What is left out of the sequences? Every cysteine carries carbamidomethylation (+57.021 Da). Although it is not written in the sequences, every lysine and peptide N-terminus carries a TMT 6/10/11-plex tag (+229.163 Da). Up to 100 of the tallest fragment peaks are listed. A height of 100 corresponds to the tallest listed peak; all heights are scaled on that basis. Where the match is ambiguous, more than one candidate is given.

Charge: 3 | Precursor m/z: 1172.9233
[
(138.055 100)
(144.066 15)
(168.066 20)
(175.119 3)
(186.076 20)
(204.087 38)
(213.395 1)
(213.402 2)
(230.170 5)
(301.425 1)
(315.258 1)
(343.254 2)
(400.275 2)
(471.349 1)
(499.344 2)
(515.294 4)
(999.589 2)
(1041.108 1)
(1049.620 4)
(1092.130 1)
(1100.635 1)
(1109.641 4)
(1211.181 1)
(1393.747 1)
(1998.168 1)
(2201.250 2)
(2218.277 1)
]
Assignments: ox HexNAc fragment 138.055, ox HexNAc fragment 144.066, ox HexNAc-2H2O 168.066, y1 175.119, ox HexNAc-H2O 186.076, ox HexNAc 204.087, cleaved tag 230.170, a1 315.258, b1 343.254, b2 400.275, a3 471.349, b3 499.344, y5 515.294, Y1^2+ 1109.641, Y2^2+ 1211.181, Y1 2218.277
Rank 1: LGVTN[+1501.5553]ASLVLFRPGSVR 0.90
Formula: C146[13C]4H251N30[15N]O64
Precursor mass error: +1.1 ppm
Share of listed intensity explained: 93%
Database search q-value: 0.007
Protein match: Limbic system-associated membrane protein (Lsamp, A0ABA7IW12)
Neutral mass: 3515.748 Da

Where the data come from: The specimen is from Mus musculus. Recorded for this sample: run type: fraction series; material: hippocampus; time: 12 months of age; extract: RIPA-insoluble fraction (8 M urea, 2% SDS); tmt mix: wild type and N40K transgenic; fraction: 28. Digested with trypsin. Tandem mass spectra were obtained on Q Exactive HF by means of HCD fragmentation.